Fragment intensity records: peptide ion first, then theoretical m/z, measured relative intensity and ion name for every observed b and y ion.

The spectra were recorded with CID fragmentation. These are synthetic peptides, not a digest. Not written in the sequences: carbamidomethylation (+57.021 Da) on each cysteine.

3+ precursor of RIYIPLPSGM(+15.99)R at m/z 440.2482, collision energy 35
175.119=1 y1
190.092=1 y3 2+
217.132=1 b3 2+
270.192=1 b2
282.134=97 y5 2+
322.154=100 y2
322.200=100 b5 2+
378.742=70 b6 2+
379.176=70 y3
387.202=9 y7 2+
427.268=4 b7 2+
466.208=4 y4
470.784=3 b8 2+
499.295=1 b9 2+
525.276=1 y9 2+
546.340=22 b4
563.261=71 y5
572.813=1 b10 2+
581.818=1 y10 2+
643.393=1 b5
676.345=1 y6
756.477=42 b6
773.397=1 y7
886.482=1 y8
940.561=1 b8

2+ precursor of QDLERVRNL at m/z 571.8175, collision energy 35
244.093=1 b2
246.145=1 y2
251.161=1 y4 2+
329.211=10 y5 2+
357.177=1 b3
371.198=1 b6 2+
393.733=20 y6 2+
402.246=3 y3
449.249=8 b7 2+
450.275=100 y7 2+
486.219=2 b4
501.314=5 y4
642.321=1 b5
657.415=4 y5
741.389=1 b6
786.458=1 y6
897.490=1 b7
899.542=1 y7
1011.533=1 b8
1014.569=1 y8

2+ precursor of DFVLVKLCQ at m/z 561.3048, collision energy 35
263.103=42 b2
307.107=6 y2
324.181=1 y5 2+
362.171=59 b3
380.723=1 y6 2+
408.255=1 b7 2+
420.191=7 y3
430.257=12 y7 2+
475.255=45 b4
488.270=1 b8 2+
503.791=1 y8 2+
548.286=61 y4
574.324=32 b5
647.354=79 y5
702.419=3 b6
760.439=100 y6
815.503=10 b7
859.507=35 y7
975.533=23 b8
1006.575=1 y8

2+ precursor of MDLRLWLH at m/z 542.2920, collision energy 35
156.077=4 y1
247.075=1 b2
269.161=3 y2
360.159=1 b3
362.716=1 y5 2+
419.258=100 y6 2+
455.240=2 y3
464.757=1 b7 2+
476.772=1 y7 2+
516.260=2 b4
568.324=1 y4
629.344=2 b5
724.425=1 y5
815.423=6 b6
837.509=1 y6
928.507=32 b7
952.536=1 y7